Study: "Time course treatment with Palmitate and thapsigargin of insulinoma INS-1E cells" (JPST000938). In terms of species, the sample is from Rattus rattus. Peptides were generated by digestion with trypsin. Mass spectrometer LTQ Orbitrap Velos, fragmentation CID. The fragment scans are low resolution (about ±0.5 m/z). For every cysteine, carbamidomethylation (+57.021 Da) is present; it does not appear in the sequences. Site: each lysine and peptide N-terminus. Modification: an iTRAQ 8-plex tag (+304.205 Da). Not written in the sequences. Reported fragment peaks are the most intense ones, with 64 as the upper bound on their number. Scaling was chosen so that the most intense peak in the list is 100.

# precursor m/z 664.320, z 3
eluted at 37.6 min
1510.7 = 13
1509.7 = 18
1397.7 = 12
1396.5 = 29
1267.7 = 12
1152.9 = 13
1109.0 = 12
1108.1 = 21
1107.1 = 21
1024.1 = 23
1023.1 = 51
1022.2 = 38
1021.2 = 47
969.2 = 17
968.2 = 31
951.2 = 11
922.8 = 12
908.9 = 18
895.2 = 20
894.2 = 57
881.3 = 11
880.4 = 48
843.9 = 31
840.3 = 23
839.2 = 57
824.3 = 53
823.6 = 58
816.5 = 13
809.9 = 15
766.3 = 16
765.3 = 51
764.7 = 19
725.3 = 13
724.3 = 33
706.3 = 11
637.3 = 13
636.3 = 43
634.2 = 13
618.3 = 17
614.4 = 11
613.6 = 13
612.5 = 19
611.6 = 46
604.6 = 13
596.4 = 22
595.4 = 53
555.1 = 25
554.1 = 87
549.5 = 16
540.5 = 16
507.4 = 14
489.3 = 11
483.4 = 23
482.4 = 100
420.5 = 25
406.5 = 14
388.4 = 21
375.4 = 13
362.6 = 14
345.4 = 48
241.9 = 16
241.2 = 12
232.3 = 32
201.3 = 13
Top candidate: TTEEEEEDELHIGR [0.99]
PTMs: only the fixed ones; Elemental formula: C75[13C]7H131N22[15N]O34; Theoretical neutral mass: 1989.9434 Da; Backbone bonds with an ion: 12 of 13; Protein match: Low-density lipoprotein receptor-related protein 8 (Lrp8, A6JYS8); Location: 905-918; Residues the ladder does not order: T1-T2
Peaks accounted for: [(232.3, "y2"), (241.9, "y4 2+"), (345.4, "y3"), (362.6, "y6 2+"), (420.5, "y7 2+"), (482.4, "y4"), (483.4, "y4 M+1"), (507.4, "b2"), (549.5, "y9 2+"), (595.4, "y5"), (596.4, "y5 M+1"), (618.3, "b3-H2O"), (634.2, "b8 2+"), (636.3, "b3"), (637.3, "b3 M+1"), (706.3, "y6-H2O"), (724.3, "y6"), (725.3, "y6 M+1"), (765.3, "b4"), (766.3, "b4 M+1"), (823.6, "b11 2+"), (839.2, "y7"), (840.3, "y7 M+1"), (880.4, "b12 2+"), (894.2, "b5"), (895.2, "b5 M+1"), (908.9, "b13 2+"), (968.2, "y8"), (969.2, "y8 M+1"), (1396.5, "b9"), (1397.7, "b9 M+1"), (1509.7, "b10"), (1510.7, "b10 M+1")]